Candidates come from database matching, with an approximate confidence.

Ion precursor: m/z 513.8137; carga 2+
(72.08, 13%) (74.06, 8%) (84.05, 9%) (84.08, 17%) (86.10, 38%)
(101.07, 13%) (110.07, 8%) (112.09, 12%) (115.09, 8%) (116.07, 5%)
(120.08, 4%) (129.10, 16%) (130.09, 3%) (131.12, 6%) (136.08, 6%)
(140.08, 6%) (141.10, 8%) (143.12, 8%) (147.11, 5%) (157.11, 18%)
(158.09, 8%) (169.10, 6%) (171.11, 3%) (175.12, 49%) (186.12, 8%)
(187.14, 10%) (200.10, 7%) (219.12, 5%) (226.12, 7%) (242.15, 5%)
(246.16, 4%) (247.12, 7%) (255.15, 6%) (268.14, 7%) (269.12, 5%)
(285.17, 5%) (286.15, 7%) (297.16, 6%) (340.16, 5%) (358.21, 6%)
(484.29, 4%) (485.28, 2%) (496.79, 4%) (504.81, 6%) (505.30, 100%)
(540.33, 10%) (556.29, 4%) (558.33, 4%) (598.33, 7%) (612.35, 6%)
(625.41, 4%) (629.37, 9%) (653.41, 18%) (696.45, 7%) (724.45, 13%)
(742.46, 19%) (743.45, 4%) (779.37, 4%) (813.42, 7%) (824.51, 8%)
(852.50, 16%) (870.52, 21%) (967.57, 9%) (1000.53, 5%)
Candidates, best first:
  RQLAALAQR (near certain)
PTMs: none
Bond coverage: 8 of 8
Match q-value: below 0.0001
Measured neutral mass: 1025.613 Da
Order not fixed by the main ion series: none
Ion assignments: {"prec-NH3 2+": 505.30, "y1": 175.12, "imm(L/I)": 86.10, "y8": 870.52, "y7": 742.46, "b6": 653.41, "y1-H2O": 157.11, "b8": 852.50, "imm(Q)": 101.07, "b7": 724.45, "imm(R-NH3)": 112.09, "b5": 540.33, "imm(Q-NH3)": 84.05, "y6": 629.37, "a8": 824.51, "y1-NH3": 158.09, "b2-NH3": 268.14, "y2-NH3": 286.15, "AQ internal": 200.10, "a7": 696.45, "prec-H2O 2+": 504.81, "y6-NH3": 612.35, "QL internal": 242.15, "b2": 285.17, "y5": 558.33, "a6": 625.41}

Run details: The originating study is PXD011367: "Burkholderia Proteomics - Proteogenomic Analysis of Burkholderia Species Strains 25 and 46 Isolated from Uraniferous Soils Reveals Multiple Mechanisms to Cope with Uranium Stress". Organism: Burkholderia sp. H5.7(2011). Sample conditions: strain: SRS-46; genome: SAMN08567954; material: cells; treatment: untreated (no uranium); dose: 0 µM uranium; time: 1 day; medium: 4 M medium with 0.04% yeast extract. For digestion, trypsin was used. Tandem mass spectra were obtained on Q Exactive.